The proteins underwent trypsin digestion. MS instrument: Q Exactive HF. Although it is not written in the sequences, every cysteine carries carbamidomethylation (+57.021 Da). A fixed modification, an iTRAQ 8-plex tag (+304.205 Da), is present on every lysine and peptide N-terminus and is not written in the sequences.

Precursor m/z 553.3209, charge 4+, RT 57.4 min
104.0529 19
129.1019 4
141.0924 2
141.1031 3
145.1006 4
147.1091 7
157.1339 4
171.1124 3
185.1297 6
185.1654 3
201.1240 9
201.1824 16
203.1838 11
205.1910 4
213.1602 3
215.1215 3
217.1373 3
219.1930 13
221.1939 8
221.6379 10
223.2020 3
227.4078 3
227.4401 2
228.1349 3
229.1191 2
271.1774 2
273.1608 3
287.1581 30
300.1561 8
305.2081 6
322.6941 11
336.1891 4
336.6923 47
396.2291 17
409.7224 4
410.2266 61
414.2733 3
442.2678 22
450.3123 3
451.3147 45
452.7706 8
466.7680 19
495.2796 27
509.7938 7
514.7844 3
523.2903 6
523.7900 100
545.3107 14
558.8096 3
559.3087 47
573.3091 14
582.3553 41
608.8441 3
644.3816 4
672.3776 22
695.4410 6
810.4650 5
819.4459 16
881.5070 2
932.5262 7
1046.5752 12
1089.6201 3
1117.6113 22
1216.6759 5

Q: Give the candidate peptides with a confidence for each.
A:
- HMVFLGGAVLADIMK [0.99]

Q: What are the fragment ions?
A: 451.3147 = y1 +K, 582.3553 = y2 +M, 695.4410 = y3 +I, 810.4650 = y4 +D, 881.5070 = y5 +A, 442.2678 = b1 +H, 221.6379 = b1^2+, 573.3091 = b2 +M, 287.1581 = b2^2+, 672.3776 = b3 +V, 336.6923 = b3^2+, 819.4459 = b4 +F, 410.2266 = b4^2+, 932.5262 = b5 +L, 466.7680 = b5^2+, 495.2796 = b6^2+ +G, 1046.5752 = b7 +G, 523.7900 = b7^2+, 1117.6113 = b8 +A, 559.3087 = b8^2+, 1216.6759 = b9 +V, 608.8441 = b9^2+, 514.7844 = b7-18^2+, 414.2733 = a1, 545.3107 = a2, 644.3816 = a3, 1089.6201 = a8, 157.1339 = internal LA-28, 171.1124 = internal LG, 185.1297 = internal LA, 185.1654 = internal VL-28, 201.1240 = internal DI-28, 213.1602 = internal VL, 228.1349 = internal LGG, 229.1191 = internal DI, 300.1561 = internal LAD, 104.0529 = imm M

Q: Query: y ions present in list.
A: y1, y2, y3, y4 and y5.

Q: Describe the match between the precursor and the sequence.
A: We calculate m/z 553.3217, so the error is -1.4 ppm.

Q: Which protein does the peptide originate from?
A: Actin-related protein 2 (A0A8C2NUX2), residues 357 to 371 (shared; other genes: 3).

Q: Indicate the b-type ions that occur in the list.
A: b1, b2, b3, b4, b5, b6, b7, b8 and b9.